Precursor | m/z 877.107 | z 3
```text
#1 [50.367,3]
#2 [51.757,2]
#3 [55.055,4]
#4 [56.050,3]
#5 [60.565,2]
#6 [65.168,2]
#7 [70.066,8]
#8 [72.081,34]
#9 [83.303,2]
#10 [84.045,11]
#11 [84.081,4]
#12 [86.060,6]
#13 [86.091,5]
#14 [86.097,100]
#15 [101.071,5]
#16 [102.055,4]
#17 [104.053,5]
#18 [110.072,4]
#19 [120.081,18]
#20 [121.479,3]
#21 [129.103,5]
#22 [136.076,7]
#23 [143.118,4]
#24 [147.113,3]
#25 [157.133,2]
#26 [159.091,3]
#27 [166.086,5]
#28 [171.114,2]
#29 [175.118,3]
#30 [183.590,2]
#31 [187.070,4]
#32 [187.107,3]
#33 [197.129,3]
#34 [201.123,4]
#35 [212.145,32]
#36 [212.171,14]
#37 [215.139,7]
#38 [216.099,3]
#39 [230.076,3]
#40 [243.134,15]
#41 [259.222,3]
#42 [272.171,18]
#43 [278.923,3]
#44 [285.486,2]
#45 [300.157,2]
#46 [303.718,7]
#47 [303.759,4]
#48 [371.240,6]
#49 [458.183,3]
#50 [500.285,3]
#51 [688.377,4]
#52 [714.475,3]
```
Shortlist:
- IESQEGIDNLDAILEVSDGLM[Oxidation]VPR (confidence 0.60)
Fragment annotation:
```text
#1 [50.367,3] = none
#2 [51.757,2] = none
#3 [55.055,4] = none
#4 [56.050,3] = none
#5 [60.565,2] = none
#6 [65.168,2] = none
#7 [70.066,8] = imm(P)
#8 [72.081,34] = imm(V)
#9 [83.303,2] = none
#10 [84.045,11] = imm(E-H2O)
#11 [84.081,4] = none
#12 [86.060,6] = none
#13 [86.091,5] = none
#14 [86.097,100] = imm(L/I)
#15 [101.071,5] = imm(Q)
#16 [102.055,4] = imm(E)
#17 [104.053,5] = imm(M)
#18 [110.072,4] = none
#19 [120.081,18] = none
#20 [121.479,3] = none
#21 [129.103,5] = none
#22 [136.076,7] = none
#23 [143.118,4] = internal GI-CO
#24 [147.113,3] = none
#25 [157.133,2] = none
#26 [159.091,3] = none
#27 [166.086,5] = none
#28 [171.114,2] = internal GI
#29 [175.118,3] = y1
#30 [183.590,2] = none
#31 [187.070,4] = internal EG
#32 [187.107,3] = internal VS
#33 [197.129,3] = internal VP
#34 [201.123,4] = none
#35 [212.145,32] = none
#36 [212.171,14] = none
#37 [215.139,7] = a2
#38 [216.099,3] = internal SQ
#39 [230.076,3] = internal DN
#40 [243.134,15] = b2
#41 [259.222,3] = none
#42 [272.171,18] = y2
#43 [278.923,3] = none
#44 [285.486,2] = none
#45 [300.157,2] = internal EGI
#46 [303.718,7] = none
#47 [303.759,4] = none
#48 [371.240,6] = y3
#49 [458.183,3] = none
#50 [500.285,3] = none
#51 [688.377,4] = y6
#52 [714.475,3] = none
```

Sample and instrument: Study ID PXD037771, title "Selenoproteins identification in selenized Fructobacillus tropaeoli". The sample was prepared from Fructobacillus tropaeoli. Sample details: strain: CRL 2034; material: cell-free extract; medium: MRSf; time: 24 h growth; extract: size-exclusion chromatography selenium peak fraction, trypsin digest. Peptides were produced with trypsin as the protease. Measured on Q Exactive HF (HCD).